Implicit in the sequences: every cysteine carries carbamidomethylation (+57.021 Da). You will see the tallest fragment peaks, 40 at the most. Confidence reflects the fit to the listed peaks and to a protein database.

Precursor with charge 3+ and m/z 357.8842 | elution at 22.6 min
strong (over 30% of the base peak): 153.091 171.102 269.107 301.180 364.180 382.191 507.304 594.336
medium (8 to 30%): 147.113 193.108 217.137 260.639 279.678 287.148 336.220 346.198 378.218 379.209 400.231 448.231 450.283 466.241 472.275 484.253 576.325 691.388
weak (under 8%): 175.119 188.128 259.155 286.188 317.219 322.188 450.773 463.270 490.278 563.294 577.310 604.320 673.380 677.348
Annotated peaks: nothing assigned
Interpretation: unassigned
Measured neutral mass: 1070.631 Da

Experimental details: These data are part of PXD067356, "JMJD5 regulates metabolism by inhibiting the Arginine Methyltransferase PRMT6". The study covers Homo sapiens and Mus musculus. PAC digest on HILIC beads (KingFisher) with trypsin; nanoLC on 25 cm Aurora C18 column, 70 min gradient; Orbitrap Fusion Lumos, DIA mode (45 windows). Recorded for this sample: genotype: JMJD5 catalytically dead mutant. Digestion: trypsin. Tandem mass spectra were obtained on Orbitrap Fusion Lumos by means of HCD fragmentation.